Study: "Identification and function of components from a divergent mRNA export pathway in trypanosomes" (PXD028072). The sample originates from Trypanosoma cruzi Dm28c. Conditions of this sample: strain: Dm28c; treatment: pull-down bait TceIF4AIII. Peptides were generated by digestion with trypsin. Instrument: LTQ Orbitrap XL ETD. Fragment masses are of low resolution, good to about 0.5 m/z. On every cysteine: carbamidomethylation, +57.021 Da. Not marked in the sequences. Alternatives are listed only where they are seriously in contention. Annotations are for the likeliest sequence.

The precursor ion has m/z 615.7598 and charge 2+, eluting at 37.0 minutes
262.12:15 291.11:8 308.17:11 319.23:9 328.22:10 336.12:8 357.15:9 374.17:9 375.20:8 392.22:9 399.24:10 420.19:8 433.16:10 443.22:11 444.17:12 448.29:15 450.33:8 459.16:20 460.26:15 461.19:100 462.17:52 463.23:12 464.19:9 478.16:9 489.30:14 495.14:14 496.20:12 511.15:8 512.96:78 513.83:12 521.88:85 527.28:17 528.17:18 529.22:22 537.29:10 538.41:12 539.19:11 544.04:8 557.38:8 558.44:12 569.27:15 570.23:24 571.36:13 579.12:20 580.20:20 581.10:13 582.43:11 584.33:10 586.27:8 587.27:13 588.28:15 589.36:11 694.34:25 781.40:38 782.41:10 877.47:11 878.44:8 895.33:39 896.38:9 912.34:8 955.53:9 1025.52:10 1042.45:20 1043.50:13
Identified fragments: 308.17 -> a3 | 319.23 -> y3 | 336.12 -> b3 | 433.16 -> b4-NH3 | 448.29 -> y4 | 450.33 -> b4 | 512.96 -> y9-H2O++ | 521.88 -> y9++ | 537.29 -> b5 | 587.27 -> y10++ | 694.34 -> y6 | 781.40 -> y7 | 782.41 -> y7 isotope | 895.33 -> y8 | 896.38 -> y8 isotope | 912.34 -> b8 | 1042.45 -> y9 | 1043.50 -> y9 isotope
Sequence: GMFNSDMEATK
Match probability: 99%
Elemental formula: C50H79N13O19S2
Monoisotopic mass: 1229.5057 Da
Error: -0.5 ppm
Share of listed intensity explained: 37%
Backbone bonds with an ion: 7 of 10
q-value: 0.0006
Protein's organism: Trypanosoma cruzi
Precursor neutral mass: 1229.505 Da